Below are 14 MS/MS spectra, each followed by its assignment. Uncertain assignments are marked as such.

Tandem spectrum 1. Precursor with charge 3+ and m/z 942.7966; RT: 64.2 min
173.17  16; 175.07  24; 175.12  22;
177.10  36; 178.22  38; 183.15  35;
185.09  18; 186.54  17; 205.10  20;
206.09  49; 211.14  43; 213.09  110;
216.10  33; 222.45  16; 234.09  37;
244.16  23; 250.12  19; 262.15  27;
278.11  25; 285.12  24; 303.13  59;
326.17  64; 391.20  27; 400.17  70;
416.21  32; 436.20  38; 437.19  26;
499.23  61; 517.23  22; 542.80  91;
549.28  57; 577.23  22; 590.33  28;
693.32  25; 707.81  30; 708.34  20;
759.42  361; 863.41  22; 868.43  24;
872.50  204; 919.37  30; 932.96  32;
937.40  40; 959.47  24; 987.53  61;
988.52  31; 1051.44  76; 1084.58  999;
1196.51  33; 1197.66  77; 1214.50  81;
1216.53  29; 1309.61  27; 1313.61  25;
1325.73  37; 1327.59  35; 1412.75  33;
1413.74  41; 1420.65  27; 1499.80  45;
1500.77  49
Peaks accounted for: y1 175.12; y2 262.15; y3 436.20; y4 549.28; y6 759.42; y7 872.50; y8 987.53; y9 1084.58; y9²⁺ 542.80; y10 1197.66; y11 1325.73; y12 1412.75; y13 1499.80; b2 205.10; b10 937.40; b11 1051.44; b12 1214.50; b13 1327.59; y10-H2O²⁺ 590.33; b6-H2O 577.23; b10-H2O 919.37; a2 177.10; int(SS) 175.07; int(LP-CO) 183.15; int(PD-CO) 185.09; int(LP) 211.14; int(PD) 213.09; int(SQ) 216.10; int(NY-CO) 250.12; int(NY) 278.11; int(SSQ-H2O) 285.12; int(SSQ) 303.13; int(LPD) 326.17; int(NYI) 391.20; int(ISSQ) 416.21
Candidates:
1. GFSSTDGDAVNYISSQLPDLPILC[Propionamide]SR 0.90
Formula: C122H192N32O43S
Protein's organism: Homo sapiens

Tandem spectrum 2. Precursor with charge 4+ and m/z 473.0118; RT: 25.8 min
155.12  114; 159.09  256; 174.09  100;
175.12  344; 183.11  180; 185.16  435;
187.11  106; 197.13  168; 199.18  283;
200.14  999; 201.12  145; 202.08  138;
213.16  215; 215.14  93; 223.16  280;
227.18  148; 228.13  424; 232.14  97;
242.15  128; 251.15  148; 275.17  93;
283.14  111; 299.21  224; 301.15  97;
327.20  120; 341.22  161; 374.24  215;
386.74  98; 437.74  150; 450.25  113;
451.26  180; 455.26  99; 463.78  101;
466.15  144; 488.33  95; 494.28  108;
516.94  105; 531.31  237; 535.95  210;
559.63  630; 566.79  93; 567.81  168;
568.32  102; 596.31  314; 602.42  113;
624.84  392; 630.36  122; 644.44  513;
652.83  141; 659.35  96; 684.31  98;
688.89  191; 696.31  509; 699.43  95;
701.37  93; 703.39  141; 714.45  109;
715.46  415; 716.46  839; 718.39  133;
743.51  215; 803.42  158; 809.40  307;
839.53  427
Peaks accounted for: y1 175.12; y7²⁺ 437.74; y8²⁺ 494.28; y9²⁺ 567.81; y10²⁺ 624.84; y11²⁺ 688.89; y12³⁺ 516.94; y13²⁺ 803.42; y13³⁺ 535.95; y14³⁺ 559.63; b2 213.16; b4 341.22; a2 185.16; int(LAG) 242.15
Candidates:
1. VLAGD[Carbamidomethyl]KNFITAEELRR 0.65
2. other 0.35

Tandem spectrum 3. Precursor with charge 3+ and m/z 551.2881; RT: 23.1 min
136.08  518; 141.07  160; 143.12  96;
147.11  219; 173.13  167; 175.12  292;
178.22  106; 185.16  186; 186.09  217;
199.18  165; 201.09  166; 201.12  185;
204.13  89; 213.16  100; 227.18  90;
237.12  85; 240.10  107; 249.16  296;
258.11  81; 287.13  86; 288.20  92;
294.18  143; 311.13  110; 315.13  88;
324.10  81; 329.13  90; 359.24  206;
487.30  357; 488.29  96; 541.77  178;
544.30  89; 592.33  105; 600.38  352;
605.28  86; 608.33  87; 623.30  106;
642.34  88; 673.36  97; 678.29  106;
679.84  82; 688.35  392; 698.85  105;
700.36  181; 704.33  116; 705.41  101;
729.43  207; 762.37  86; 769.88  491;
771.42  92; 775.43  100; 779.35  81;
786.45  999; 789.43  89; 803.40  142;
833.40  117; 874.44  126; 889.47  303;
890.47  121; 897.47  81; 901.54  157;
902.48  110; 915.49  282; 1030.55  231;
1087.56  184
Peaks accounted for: y1 147.11; y2 294.18; y3²⁺ 204.13; y8 1087.56; y9²⁺ 608.33; y10²⁺ 688.35; y11²⁺ 769.88; b9²⁺ 623.30; b10²⁺ 679.84; a2 249.16; imm. Y 136.08
Candidates:
1. IYC[Carbamidomethyl]KPH[Carbamidomethyl]FNQLFK 0.60
2. IYC[Carbamidomethyl]K[Carbamidomethyl]PHFNQLFK 0.10
3. other 0.30
Too few site-determining ions to place the modification firmly.

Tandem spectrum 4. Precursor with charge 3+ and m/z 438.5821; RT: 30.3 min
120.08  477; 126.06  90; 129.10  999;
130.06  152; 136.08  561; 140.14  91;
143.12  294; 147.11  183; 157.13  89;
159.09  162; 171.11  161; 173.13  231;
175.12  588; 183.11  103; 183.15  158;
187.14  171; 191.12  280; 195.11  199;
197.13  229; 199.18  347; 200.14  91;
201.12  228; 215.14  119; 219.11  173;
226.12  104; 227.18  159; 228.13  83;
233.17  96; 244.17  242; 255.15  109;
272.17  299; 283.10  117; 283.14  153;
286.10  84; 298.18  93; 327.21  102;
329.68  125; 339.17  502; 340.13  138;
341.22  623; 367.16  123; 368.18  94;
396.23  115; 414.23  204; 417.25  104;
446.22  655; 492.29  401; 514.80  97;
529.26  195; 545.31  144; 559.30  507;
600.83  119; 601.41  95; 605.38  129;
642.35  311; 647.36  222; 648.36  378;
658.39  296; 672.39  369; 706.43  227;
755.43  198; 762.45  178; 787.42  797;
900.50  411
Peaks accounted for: y1 175.12; y2 272.17; y3 446.22; y4 559.30; y5 672.39; y6 787.42; y7 900.50; y8²⁺ 514.80; y10²⁺ 600.83; b2 171.11; b4 414.23; b6 642.35; b7 755.43; y2-NH3 255.15; b4-H2O 396.23; a2 143.12
Candidates:
1. IGDKLDIIC[Propionamide]PR 0.90
Formula: C57H100N16O17S
Protein's organism: Homo sapiens

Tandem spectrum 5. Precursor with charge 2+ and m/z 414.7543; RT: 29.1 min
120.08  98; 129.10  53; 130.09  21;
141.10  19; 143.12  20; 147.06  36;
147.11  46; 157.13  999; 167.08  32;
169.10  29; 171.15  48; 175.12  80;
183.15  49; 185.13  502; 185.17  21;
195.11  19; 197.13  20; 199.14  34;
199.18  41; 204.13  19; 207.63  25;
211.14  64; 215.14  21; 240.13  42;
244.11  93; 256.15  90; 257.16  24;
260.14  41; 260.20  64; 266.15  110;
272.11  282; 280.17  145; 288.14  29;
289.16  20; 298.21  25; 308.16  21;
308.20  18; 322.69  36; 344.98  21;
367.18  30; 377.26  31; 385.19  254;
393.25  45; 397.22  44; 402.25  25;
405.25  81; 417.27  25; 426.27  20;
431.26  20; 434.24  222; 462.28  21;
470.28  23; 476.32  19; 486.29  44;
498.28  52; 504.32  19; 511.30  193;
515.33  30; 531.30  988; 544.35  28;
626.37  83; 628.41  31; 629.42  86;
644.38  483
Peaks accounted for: y1 147.11; y2 260.20; y3 434.24; y4 531.30; y4²⁺ 266.15; y5 644.38; y5²⁺ 322.69; b2 185.13; b3 298.21; y1-H2O 129.10; y1-NH3 130.09; b4-H2O 377.26; a2 157.13; int(LP-CO) 183.15; int(LP) 211.14; int(PC[Propionamide]-CO) 244.11; int(C[Propionamide]I-CO) 260.14; int(PC[Propionamide]) 272.11; int(C[Propionamide]I) 288.14; int(LPC[Propionamide]) 385.19; int(ILPC[Propionamide]) 498.28
Candidates:
1. AILPC[Propionamide]IK 0.35
2. AIIPC[Propionamide]IK 0.35
3. other 0.30
The sequence fits with Ile and with Leu.

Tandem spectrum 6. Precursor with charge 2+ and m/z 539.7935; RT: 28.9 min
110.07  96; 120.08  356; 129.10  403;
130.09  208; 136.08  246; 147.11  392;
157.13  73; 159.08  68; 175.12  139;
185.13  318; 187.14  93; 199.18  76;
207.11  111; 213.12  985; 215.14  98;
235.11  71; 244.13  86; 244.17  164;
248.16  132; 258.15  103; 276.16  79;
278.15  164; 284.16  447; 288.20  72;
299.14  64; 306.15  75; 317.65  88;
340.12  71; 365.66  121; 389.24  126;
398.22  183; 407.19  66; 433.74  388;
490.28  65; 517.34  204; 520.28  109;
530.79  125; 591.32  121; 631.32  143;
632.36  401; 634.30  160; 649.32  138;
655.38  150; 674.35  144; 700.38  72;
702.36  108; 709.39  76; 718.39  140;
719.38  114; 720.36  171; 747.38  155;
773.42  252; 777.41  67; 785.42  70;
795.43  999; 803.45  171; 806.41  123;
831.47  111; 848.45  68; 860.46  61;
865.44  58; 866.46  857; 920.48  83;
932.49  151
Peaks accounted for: y1 147.11; y2 276.16; y3 389.24; y4 517.34; y5 632.36; y6 795.43; y6²⁺ 398.22; y7 866.46; y7²⁺ 433.74; y8²⁺ 490.28; b2 213.12; b3 284.16; y1-H2O 129.10; y1-NH3 130.09; y2-H2O 258.15; y6-H2O 777.41; y7-H2O 848.45; b7-H2O 785.42; a2 185.13; p-H2O²⁺ 530.79; int(AY-CO) 207.11; int(AY) 235.11; int(DK) 244.13; int(YDK) 407.19; int(YDKL) 520.28; imm. Y 136.08
Candidates:
1. [Formyl]-ALAYDKLEK 0.85
2. other 0.15
Formula: C49H79N11O16
Protein's organism: Homo sapiens

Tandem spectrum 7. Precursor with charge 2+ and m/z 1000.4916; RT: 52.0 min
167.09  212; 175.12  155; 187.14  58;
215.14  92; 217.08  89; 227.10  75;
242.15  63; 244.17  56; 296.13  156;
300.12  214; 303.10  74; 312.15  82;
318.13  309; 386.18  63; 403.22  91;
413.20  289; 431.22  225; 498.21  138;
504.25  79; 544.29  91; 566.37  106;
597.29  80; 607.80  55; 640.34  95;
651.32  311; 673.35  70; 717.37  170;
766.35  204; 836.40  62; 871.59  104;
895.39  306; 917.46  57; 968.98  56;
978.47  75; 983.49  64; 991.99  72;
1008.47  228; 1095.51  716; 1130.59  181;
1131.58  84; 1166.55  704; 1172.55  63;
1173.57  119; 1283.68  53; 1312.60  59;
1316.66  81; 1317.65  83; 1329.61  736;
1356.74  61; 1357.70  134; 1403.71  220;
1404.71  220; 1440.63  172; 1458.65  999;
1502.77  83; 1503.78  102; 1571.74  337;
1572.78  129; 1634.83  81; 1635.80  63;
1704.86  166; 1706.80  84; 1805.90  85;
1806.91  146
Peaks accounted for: y1 175.12; y6 717.37; y11 1130.59; y12 1316.66; y13 1403.71; y14 1502.77; y16 1704.86; y17 1805.90; b2 296.13; b4 498.21; b5 597.29; a1 167.09; p-NH3²⁺ 991.99; y13 M+1 1404.71; y14 M+1 1503.78; y17 M+1 1806.91
Candidates:
1. H[Carbamidomethyl]TAMVSWGGVSIPNSPFR 0.30
2. [Carbamidomethyl]-HTAMVSWGGVSIPNSPFR 0.05
3. other 0.65
Too few site-determining ions to place the modification firmly.

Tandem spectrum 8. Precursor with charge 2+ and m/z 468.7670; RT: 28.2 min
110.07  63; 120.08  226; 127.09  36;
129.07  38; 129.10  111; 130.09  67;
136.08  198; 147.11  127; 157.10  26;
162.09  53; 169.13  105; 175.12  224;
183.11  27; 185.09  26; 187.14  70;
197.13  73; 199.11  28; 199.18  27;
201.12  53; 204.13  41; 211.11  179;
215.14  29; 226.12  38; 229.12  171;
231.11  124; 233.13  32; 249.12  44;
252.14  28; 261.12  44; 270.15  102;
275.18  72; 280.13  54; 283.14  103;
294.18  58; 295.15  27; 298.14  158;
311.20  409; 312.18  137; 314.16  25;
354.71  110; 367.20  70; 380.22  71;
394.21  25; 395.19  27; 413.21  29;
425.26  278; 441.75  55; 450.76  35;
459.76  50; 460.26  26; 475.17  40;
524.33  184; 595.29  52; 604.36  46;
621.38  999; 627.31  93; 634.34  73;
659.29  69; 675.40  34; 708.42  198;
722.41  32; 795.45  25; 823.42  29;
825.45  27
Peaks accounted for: y1 175.12; y2 312.18; y3 425.26; y4 524.33; y5 621.38; y5²⁺ 311.20; y6 708.42; y6²⁺ 354.71; y7 795.45; b2 229.12; b4 413.21; y2-NH3 295.15; y5-NH3 604.36; b2-H2O 211.11; b3-H2O 298.14; b4-H2O 395.19; a2 201.12; p-H2O²⁺ 459.76; p-NH3²⁺ 460.26; int(SP-CO) 157.10; int(PV-CO) 169.13; int(SP) 185.09; int(PV) 197.13; imm. H 110.07
Candidates:
1. [Formyl]-LSSPVLHR 0.90
Formula: C41H69N13O12
Protein's organism: Homo sapiens

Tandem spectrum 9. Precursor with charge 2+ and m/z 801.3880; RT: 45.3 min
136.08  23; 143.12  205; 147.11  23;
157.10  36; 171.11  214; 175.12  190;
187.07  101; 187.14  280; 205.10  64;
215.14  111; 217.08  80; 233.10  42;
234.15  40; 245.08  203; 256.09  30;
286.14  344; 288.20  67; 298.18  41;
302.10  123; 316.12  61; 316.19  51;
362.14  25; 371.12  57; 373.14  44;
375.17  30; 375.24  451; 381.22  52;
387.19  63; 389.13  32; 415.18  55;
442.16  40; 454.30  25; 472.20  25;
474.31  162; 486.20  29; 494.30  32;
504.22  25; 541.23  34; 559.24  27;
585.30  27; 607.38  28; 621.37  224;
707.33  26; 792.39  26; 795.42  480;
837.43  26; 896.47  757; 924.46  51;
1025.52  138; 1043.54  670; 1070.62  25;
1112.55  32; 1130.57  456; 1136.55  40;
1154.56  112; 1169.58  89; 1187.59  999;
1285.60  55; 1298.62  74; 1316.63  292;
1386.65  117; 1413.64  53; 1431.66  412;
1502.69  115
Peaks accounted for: y1 175.12; y2 288.20; y3 375.24; y4 474.31; y5 621.37; y6 795.42; y7 896.47; y8 1043.54; y9 1130.57; y10 1187.59; y11 1316.63; y12 1431.66; y13 1502.69; b2 171.11; b3 286.14; b4 415.18; b5 472.20; b6 559.24; y8-H2O 1025.52; y9-H2O 1112.55; y10-H2O 1169.58; y10-H2O²⁺ 585.30; y11-H2O 1298.62; y12-H2O 1413.64; y12-H2O²⁺ 707.33; b6-H2O 541.23; a2 143.12; a4 387.19; int(AD) 187.07; int(DE-CO) 217.08; int(DE) 245.08; int(DEG) 302.10; int(ADE) 316.12; int(ADEG) 373.14; int(DEGS) 389.13
Candidates:
1. VADEGSFTC[Propionamide]FVSIR 0.90
Formula: C70H108N18O23S
Protein's organism: Homo sapiens

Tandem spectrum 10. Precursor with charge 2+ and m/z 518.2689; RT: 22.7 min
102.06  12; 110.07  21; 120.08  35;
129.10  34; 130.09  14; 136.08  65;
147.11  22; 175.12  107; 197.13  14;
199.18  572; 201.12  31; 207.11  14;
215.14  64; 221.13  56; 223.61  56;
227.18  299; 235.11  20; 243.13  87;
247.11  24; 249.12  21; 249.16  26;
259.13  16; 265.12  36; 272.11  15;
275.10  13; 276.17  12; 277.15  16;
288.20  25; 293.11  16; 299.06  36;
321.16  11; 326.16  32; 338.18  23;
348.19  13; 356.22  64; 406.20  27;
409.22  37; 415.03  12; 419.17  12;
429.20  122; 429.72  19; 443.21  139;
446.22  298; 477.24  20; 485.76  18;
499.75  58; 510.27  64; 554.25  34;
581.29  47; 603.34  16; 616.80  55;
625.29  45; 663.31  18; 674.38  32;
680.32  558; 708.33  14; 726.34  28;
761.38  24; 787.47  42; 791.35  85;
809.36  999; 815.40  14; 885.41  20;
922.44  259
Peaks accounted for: y1 175.12; y3 446.22; y4²⁺ 259.13; y5 680.32; y6 809.36; y7 922.44; b2 227.18; b3 356.22; y6-H2O 791.35; a2 199.18; int(YA-CO) 207.11; int(LE-CO) 215.14; int(YA) 235.11; int(LE) 243.13; int(EY-CO) 265.12; int(PC[Propionamide]) 272.11; int(EY-H2O) 275.10; int(EY) 293.11; int(LEY) 406.20; int(LEYA) 477.24; imm. E 102.06; imm. Y 136.08
Candidates:
1. ILEYAPC[Propionamide]R 0.75
2. other 0.25

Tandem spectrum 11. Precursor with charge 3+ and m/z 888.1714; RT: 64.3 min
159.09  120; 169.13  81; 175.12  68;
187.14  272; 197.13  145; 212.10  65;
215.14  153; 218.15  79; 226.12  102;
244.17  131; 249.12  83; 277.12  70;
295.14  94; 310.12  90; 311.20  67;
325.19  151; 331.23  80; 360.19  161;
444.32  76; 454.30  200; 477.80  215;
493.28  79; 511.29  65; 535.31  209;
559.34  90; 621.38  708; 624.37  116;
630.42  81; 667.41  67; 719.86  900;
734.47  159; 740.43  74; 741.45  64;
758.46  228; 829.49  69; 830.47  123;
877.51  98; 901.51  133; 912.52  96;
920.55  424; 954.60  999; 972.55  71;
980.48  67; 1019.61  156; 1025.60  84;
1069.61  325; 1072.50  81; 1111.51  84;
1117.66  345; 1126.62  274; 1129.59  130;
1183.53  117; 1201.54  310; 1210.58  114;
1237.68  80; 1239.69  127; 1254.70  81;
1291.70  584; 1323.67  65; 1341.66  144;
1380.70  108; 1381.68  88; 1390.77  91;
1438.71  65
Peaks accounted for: y2 218.15; y3 331.23; y4 444.32; y6 630.42; y7 758.46; y9 954.60; y9²⁺ 477.80; y10 1117.66; y10²⁺ 559.34; y11 1291.70; y12 1390.77; b2 215.14; b8 829.49; y7-NH3 741.45; b2-H2O 197.13; b3-H2O 360.19; b7-H2O 740.43; b9-H2O 912.52; b10-H2O 1025.60; b13-H2O 1254.70; a2 187.14; int(PVQ) 325.19; int(PVQSV) 511.29; int(PVQSVI) 624.37
Candidates:
1. ITYPLGLATLGATVC[Propionamide]YPVQSVIIAK 0.40
2. other 0.60

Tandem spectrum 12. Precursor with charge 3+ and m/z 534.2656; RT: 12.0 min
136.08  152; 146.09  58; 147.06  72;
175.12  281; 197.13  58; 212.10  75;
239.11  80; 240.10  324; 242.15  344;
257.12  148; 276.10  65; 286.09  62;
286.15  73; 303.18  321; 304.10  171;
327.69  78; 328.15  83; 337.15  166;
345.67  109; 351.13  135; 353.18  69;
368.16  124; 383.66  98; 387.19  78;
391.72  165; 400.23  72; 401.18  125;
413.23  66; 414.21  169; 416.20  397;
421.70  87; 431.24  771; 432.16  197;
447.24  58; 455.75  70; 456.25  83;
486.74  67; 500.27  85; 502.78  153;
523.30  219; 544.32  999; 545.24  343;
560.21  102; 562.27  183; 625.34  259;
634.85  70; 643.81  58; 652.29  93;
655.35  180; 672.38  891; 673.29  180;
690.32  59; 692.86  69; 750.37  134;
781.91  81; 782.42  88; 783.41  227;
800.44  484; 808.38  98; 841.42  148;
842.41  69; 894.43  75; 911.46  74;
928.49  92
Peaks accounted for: y1 175.12; y2 303.18; y3 431.24; y4 544.32; y5 672.38; y6 800.44; y7 928.49; b3 416.20; b4 545.24; b5 673.29; y2-NH3 286.15; y3-NH3 414.21; y5-NH3 655.35; y6-NH3 783.41; int(QL) 242.15; int(QQ) 257.12
Candidates:
1. [Carbamyl]-LQMEQQQQLQQR 0.80
2. other 0.20

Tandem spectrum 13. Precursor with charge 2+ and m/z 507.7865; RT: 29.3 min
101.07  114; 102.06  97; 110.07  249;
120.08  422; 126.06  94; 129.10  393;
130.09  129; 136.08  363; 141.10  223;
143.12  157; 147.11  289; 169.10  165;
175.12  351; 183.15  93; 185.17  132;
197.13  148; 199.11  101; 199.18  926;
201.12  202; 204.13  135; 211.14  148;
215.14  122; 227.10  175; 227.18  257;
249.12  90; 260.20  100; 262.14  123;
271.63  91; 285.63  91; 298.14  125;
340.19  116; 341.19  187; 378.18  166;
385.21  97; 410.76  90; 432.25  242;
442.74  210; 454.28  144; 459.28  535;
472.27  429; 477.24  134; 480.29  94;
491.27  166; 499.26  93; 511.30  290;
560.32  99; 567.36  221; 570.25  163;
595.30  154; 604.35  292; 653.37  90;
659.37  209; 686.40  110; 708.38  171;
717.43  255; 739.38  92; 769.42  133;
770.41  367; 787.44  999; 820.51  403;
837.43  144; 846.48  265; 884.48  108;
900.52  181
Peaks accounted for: y1 147.11; y3 378.18; y4 491.27; y5 604.35; y6 717.43; y7 846.48; y8²⁺ 472.27; b2 169.10; b3 298.14; y1-H2O 129.10; y1-NH3 130.09; a2 141.10; imm. E 102.06
Candidates:
1. APEILLGC[Propionamide]K 0.75
2. other 0.25

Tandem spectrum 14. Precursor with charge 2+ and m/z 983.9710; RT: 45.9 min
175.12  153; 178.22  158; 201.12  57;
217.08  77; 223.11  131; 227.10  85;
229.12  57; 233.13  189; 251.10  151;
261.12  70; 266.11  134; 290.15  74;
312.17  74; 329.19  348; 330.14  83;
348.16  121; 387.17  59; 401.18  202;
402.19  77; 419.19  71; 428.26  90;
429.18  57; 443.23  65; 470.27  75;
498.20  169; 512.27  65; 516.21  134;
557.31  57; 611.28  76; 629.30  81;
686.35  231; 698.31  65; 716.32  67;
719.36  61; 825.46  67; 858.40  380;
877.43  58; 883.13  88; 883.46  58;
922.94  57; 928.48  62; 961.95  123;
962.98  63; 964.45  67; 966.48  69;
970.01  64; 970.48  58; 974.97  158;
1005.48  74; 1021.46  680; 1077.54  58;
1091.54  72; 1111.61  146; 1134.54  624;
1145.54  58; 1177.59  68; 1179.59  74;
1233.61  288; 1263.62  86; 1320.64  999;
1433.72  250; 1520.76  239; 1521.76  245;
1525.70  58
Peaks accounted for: no assignments
Candidates: unidentified

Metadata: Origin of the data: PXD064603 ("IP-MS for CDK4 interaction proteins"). Species sampled: Homo sapiens. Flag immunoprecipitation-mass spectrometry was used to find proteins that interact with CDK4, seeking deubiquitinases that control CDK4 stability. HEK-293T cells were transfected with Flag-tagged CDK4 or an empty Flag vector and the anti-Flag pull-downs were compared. Conditions of this sample: strain: HEK-293T; material: cells; genotype: Flag-CDK4 overexpression; treatment: anti-Flag immunoprecipitation; time: 48 h after transfection; extract: Flag M2-agarose pull-down, SDS-PAGE. Protease used: trypsin. Instrument used: Orbitrap Fusion Lumos. Fragmentation used: HCD.